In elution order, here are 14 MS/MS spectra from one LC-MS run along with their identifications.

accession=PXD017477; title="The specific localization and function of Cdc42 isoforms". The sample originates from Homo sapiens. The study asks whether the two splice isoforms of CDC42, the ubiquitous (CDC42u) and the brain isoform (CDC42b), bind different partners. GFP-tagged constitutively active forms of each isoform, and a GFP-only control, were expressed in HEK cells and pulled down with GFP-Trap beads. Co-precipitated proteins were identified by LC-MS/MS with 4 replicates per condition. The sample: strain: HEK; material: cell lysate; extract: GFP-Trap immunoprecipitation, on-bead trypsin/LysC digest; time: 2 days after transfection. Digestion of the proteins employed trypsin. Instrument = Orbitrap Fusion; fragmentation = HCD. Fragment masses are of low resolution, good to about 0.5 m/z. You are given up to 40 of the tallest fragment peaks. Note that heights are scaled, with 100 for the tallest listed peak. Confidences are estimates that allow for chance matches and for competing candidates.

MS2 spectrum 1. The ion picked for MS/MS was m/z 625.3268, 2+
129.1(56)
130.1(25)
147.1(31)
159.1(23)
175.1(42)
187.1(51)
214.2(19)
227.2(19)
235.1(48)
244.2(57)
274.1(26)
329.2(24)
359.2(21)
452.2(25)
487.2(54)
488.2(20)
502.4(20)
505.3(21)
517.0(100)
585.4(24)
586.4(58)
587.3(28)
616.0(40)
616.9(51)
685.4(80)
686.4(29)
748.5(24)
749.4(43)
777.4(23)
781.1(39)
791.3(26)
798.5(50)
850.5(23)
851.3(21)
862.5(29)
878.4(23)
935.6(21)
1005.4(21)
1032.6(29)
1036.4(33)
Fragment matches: 517.0: y10++, 685.4: y7, 586.4: y6, 487.2: y5, 798.5: y8, 175.1: y1, 616.0: parent-H2O++, 686.4: y7 13C, 1032.6: y10, 587.3: y6 13C, 452.2: b4, 329.2: y3, 935.6: y9, 488.2: y5 13C, 214.2: y2-H2O
Putative IDs:
1. NCPHIVVGTPGR (0.90)
From protein: Spliceosome RNA helicase DDX39B (DDX39B, Q13838) | Observed mass: 1248.639 Da

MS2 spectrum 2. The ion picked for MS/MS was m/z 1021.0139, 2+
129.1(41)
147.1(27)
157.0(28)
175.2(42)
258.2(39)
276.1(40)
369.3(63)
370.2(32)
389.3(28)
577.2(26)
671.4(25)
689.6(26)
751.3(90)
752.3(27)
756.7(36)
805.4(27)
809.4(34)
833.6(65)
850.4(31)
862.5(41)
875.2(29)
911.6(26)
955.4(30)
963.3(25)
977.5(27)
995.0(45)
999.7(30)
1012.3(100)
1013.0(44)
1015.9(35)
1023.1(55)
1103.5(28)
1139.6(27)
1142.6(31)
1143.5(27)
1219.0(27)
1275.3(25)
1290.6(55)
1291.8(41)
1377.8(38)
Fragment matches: 1012.3: parent-H2O++, 751.3: y7, 833.6: b7, 1290.6: b12, 129.1: y1-H2O, 276.1: y2, 1377.8: b13, 850.4: y8, 1103.5: y11-H2O, 389.3: y3, 805.4: a7, 147.1: y1, 977.5: b9, 752.3: y7 13C, 577.2: y5, 689.6: b13++, 963.3: y9
Putative IDs:
1. YNRDANVSGTLVSSSTLEK (0.99)
From protein: PRKC apoptosis WT1 regulator protein (PAWR, Q96IZ0) | Observed mass: 2040.013 Da | Residues whose order the peaks leave open: Y1-V7, S8-G9, S15-T16

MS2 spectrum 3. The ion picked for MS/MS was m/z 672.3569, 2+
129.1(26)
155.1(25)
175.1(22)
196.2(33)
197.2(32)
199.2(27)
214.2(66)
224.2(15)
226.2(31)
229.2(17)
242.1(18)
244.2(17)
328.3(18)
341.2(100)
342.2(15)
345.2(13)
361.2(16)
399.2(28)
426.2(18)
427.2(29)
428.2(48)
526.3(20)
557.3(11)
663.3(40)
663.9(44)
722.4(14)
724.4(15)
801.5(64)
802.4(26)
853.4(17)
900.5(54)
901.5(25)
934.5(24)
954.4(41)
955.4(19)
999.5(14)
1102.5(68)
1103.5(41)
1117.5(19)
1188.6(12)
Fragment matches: 341.2: y3, 1102.5: y10, 214.2: a2, 801.5: y7, 900.5: y8, 428.2: y4, 1103.5: y10 13C, 663.3: parent-H2O++, 226.2: y2-H2O, 427.2: b4-NH3, 802.4: y7 13C, 129.1: y1-H2O, 901.5: y8 13C, 526.3: b5-NH3, 426.2: b4-H2O, 328.3: b3-NH3, 242.1: b2, 244.2: y2, 224.2: b2-H2O, 999.5: y9, 345.2: b3, 557.3: y5
Putative IDs:
1. QICVVMLESPPK (0.90)
Observed mass: 1342.699 Da

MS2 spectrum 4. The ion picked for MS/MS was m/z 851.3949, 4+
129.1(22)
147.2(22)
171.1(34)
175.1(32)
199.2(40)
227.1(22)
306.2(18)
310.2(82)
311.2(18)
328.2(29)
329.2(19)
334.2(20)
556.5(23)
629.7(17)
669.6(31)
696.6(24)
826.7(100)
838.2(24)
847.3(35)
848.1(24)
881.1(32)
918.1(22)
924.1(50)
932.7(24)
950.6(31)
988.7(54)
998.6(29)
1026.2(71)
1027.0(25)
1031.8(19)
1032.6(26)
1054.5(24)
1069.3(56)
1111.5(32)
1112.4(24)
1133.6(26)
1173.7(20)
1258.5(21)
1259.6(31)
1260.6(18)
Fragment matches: 310.2: y2, 1026.2: y26+++, 1069.3: y27+++, 199.2: b2, 847.3: parent-H2O++++, 171.1: a2, 1111.5: y10, 950.6: b25+++ or y24+++, 998.6: b17-H2O++, 328.2: b3, 1112.4: y10 13C, 1054.5: y9, 932.7: y16++, 556.5: y10++, 129.1: y1-H2O, 147.2: y1, 1258.5: y11, 306.2: y5++
Putative IDs:
1. TPELNLDQFHDKTPYTIMFGPDKCGEDYK (0.90)
From protein: Calnexin (CANX, P27824) | Observed mass: 3401.550 Da

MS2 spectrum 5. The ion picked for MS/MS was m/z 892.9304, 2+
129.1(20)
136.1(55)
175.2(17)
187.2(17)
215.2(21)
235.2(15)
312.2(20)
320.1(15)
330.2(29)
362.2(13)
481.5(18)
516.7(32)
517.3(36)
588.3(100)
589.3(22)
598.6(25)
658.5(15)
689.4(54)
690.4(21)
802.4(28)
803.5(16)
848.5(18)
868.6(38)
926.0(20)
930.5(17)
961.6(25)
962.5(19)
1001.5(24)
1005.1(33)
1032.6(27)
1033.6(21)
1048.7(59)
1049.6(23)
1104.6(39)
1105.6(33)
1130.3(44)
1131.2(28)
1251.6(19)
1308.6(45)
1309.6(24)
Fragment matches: 588.3: y5, 689.4: y6, 1308.6: y12, 1104.6: y10, 1105.6: y10 13C, 330.2: b3, 802.4: y7, 1309.6: y12 13C, 1001.5: y9, 589.3: y5 13C, 215.2: b2, 690.4: y6 13C, 129.1: y1-H2O, 312.2: b3-H2O, 1251.6: y11, 930.5: y8, 187.2: a2, 803.5: y7 13C, 362.2: y3
Putative IDs:
1. LTDFGFCAQITPEQSK (0.90)
Observed mass: 1783.846 Da

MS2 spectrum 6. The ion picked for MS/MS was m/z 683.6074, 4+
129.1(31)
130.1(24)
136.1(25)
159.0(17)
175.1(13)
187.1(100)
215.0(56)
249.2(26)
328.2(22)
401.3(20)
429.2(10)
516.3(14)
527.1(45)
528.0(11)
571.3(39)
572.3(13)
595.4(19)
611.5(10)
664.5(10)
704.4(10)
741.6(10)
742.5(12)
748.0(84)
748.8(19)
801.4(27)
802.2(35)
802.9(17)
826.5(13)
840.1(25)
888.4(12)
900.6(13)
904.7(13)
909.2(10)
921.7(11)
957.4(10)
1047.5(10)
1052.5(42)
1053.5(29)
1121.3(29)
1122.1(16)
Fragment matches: 187.1: a2, 748.0: y18+++, 215.0: b2, 527.1: y4 or y8++, 1052.5: y8, 802.2: y19+++, 1053.5: y8 13C, 1121.3: y18++, 840.1: y20+++, 136.1: imm(Y), 328.2: b3, 159.0: imm(W), 175.1: y1, 826.5: y6
Putative IDs:
1. DVLYPSLKEITEKYPEWLQSHR (0.90)
From protein: Peroxisomal biogenesis factor 19 (PEX19, P40855) | Observed mass: 2730.400 Da | Residues whose order the peaks leave open: D1-V2, P5-Y14, P15-E16, W17-H21

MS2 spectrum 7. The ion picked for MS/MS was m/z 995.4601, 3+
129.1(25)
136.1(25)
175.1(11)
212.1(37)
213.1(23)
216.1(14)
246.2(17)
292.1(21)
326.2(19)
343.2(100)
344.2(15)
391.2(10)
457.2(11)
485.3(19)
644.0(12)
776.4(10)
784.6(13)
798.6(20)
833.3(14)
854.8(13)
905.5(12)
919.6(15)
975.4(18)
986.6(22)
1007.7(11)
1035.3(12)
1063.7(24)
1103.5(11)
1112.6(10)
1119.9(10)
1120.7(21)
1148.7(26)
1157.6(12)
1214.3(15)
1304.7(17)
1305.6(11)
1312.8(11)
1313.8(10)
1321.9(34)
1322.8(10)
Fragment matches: 343.2: y3, 1321.9: b24++, 1148.7: b21++, 136.1: imm(Y), 1063.7: b19++, 798.6: b14++, 326.2: y3-NH3, 975.4: b9, 246.2: y2, 1214.3: b22++, 919.6: b16++, 833.3: b7, 216.1: b2, 854.8: b15++, 1035.3: b18++, 457.2: y4, 1103.5: b10, 1312.8: b24-H2O++, 1119.9: b20++
Putative IDs:
1. KSEDEEDAAKDTYIIECQGIGMTNPNL (0.90)
From protein: RNA 3'-terminal phosphate cyclase (RTCA, O00442) | Observed mass: 2983.358 Da

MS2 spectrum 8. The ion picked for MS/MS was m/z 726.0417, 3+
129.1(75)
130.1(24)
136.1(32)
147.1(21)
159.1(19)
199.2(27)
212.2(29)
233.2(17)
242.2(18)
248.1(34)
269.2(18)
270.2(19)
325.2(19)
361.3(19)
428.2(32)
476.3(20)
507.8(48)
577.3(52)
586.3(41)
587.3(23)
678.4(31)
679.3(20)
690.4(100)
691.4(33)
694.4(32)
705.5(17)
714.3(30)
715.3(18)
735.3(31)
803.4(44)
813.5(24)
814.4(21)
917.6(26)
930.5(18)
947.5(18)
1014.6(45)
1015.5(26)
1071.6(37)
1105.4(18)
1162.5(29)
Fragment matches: 690.4: y6, 129.1: y1-H2O, 577.3: y5, 507.8: y9++, 1014.6: y9, 803.4: y7, 1071.6: y10, 248.1: y2, 691.4: y6 13C, 428.2: b3, 735.3: b6, 678.4: b5, 1162.5: b11, 917.6: y8, 147.1: y1, 476.3: y4, 361.3: y3, 159.1: imm(W), 1105.4: b10, 242.2: b2, 947.5: b8
Putative IDs:
1. KIWCFGPDGTGPNILTDITK (0.90)
From protein: Elongation factor 2 (EEF2, P13639) | Observed mass: 2175.103 Da

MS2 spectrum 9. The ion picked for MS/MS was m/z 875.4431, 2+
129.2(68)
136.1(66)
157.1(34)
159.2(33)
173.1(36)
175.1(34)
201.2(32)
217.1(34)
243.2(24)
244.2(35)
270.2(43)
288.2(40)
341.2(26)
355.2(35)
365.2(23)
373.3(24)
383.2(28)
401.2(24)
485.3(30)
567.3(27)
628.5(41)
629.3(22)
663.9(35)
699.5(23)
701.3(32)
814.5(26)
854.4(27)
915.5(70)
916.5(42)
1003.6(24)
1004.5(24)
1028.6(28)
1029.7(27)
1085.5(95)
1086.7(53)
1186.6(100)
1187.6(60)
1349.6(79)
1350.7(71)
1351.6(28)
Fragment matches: 1186.6: y10, 1085.5: y9, 1349.6: y11, 1350.7: y11 13C, 915.5: y7, 136.1: imm(Y), 1187.6: y10 13C, 1086.7: y9 13C, 270.2: b3-H2O, 916.5: y7 13C, 288.2: b3, 173.1: a2, 157.1: y1-H2O, 175.1: y1, 701.3: y5, 201.2: b2, 485.3: y3, 383.2: b4-H2O, 1028.6: y8, 814.5: y6, 401.2: b4, 373.3: a4
Putative IDs:
1. EASIYTGITLSEYFR (0.90)
From protein: V-type proton ATPase catalytic subunit A (ATP6V1A, P38606) | Observed mass: 1748.872 Da | Residues whose order the peaks leave open: E1-A2, S11-E12, Y13-F14

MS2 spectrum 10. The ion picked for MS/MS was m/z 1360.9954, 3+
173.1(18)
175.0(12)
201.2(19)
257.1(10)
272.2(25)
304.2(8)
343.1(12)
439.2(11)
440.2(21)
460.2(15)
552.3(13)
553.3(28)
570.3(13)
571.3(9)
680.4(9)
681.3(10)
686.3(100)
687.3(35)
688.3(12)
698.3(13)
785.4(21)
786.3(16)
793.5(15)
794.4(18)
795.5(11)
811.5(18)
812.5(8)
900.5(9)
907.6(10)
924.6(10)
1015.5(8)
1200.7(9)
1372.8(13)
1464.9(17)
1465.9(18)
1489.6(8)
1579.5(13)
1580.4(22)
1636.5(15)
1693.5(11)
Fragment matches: 686.3: y6, 687.3: y6 13C, 553.3: b6-NH3, 272.2: b3, 785.4: y7, 440.2: b5-NH3, 201.2: b2, 811.5: b8, 794.4: b8-NH3, 173.1: a2, 1464.9: y26++, 793.5: b8-H2O, 460.2: y4, 570.3: b6, 1579.5: y28++, 552.3: b6-H2O, 698.3: b7, 343.1: b4, 175.0: y1, 439.2: b5-H2O, 795.5: b8-NH3 13C, 924.6: b9, 681.3: b7-NH3, 907.6: b9-NH3, 900.5: y8, 680.4: b7-H2O, 1015.5: y9, 304.2: y2, 812.5: b8 13C, 1489.6: y13
Putative IDs:
1. SLAANLQLLTQGQSEQKPLILTEDDDEDDDVPEGVER (0.90)
From protein: Tubulin-specific chaperone D (TBCD, Q9BTW9) | Observed mass: 4079.964 Da | Residues whose order the peaks leave open: S1-L2, N5-L6, T10-Q11, G12-D24, D25-D28, P32-E33, G34-V35

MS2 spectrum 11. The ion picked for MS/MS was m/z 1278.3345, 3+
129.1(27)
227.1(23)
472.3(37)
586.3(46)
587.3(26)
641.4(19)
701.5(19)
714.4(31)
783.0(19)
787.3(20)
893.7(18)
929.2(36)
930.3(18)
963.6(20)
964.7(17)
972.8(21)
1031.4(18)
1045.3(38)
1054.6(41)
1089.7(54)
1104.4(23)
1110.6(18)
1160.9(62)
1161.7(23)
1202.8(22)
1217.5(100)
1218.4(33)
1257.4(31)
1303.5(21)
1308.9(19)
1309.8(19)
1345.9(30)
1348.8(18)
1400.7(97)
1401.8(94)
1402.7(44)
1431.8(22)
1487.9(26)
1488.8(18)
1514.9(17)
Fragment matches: 1217.5: b22++, 1400.7: y13, 1401.8: y13 13C, 1160.9: b21++, 1045.3: b19-H2O++, 472.3: y4, 929.2: b17++, 1345.9: b12, 227.1: b2, 1202.8: y11, 1303.5: y12, 972.8: b18++, 963.6: b18-H2O++, 641.4: b6, 1308.9: y24++, 893.7: b16++
Putative IDs:
1. LLVVTDPRADHQPLTEASYVNLPTIALCNTDSPLR (0.90)
Observed mass: 3831.982 Da

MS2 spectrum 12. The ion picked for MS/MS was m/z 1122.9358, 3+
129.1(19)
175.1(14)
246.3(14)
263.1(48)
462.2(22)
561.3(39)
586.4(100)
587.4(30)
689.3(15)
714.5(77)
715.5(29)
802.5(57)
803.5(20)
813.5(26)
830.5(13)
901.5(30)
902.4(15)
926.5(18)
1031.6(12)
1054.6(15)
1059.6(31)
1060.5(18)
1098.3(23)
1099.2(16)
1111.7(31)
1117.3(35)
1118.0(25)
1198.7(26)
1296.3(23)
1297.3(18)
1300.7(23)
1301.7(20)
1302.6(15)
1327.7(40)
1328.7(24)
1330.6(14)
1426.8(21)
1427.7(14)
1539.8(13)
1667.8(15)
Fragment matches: 1117.3: parent-H2O+++, 1059.6: y10, 901.5: y25+++, 813.5: y8-NH3, 1300.7: y12, 1098.3: b20++, 1301.7: y12 13C, 1060.5: y10 13C, 1667.8: b15, 175.1: y1, 246.3: y2, 830.5: y8, 1031.6: y28-H2O+++ or y28-NH3+++
Putative IDs:
1. SIGEYDVLRGIFTSEIGTKQITQSALLAEAR (0.90)
From protein: DNA-dependent protein kinase catalytic subunit (PRKDC, P78527) | Observed mass: 3365.786 Da | Residues whose order the peaks leave open: S1-D6, V7-E15, I16-K19, T22-Q23, S24-E29

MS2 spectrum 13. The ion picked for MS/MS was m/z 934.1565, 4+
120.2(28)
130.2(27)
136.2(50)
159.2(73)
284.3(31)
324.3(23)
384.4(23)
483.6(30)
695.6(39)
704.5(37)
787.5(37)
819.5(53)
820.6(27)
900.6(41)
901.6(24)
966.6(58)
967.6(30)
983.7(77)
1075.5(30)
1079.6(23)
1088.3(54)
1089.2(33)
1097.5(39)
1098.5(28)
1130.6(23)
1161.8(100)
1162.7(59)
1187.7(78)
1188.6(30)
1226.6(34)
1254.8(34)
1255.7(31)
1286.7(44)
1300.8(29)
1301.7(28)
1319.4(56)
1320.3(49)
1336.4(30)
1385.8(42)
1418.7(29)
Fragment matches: 1161.8: b19++, 159.2: imm(W), 966.6: y8, 1319.4: b21++, 1088.3: b18++, 819.5: y7, 136.2: imm(Y), 900.6: b8, 1097.5: y9, 704.5: y6, 787.5: b7, 1226.6: y10, 1254.8: b20++, 284.3: y2, 967.6: y8 13C, 1336.4: y21++, 1300.8: y20++, 1098.5: y9 13C, 120.2: imm(F), 820.6: y7 13C, 130.2: y1-NH3, 901.6: b8 13C, 324.3: b3
Putative IDs:
1. SVHGFQMLYADCYMNREEFWEMFDGSLYHK (0.90)
From protein: Delta(24)-sterol reductase (DHCR24, Q15392) | Observed mass: 3732.597 Da

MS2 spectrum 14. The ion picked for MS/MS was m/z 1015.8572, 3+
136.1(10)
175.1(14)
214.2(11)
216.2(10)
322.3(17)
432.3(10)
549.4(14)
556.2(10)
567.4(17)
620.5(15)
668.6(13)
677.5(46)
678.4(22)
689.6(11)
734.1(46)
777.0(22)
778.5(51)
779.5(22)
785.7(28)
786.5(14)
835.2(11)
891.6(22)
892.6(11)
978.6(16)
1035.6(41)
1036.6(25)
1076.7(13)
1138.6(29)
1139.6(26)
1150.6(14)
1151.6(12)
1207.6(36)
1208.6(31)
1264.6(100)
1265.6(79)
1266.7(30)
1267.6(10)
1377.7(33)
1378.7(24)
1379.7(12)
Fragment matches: 1264.6: y13, 1265.6: y13 13C, 778.5: y7, 677.5: y6, 734.1: b14++, 1035.6: y10, 1207.6: y12, 1377.7: y14, 1208.6: y12 13C, 1138.6: b11, 785.7: b15++, 1036.6: y10 13C, 1378.7: y14 13C, 779.5: y7 13C, 678.4: y6 13C, 891.6: y8, 322.3: y2, 978.6: y9, 620.5: y5 or b12++, 175.1: y1, 1150.6: y11, 549.4: y4, 1151.6: y11 13C, 214.2: b3, 892.6: y8 13C, 689.6: y14++, 835.2: b16++, 136.1: imm(Y)
Putative IDs:
1. AAAYNLVQHGITNLCVIGGDGSLTGANIFR (0.90)
From protein: ATP-dependent 6-phosphofructokinase, liver type (PFKL, P17858) | Observed mass: 3044.550 Da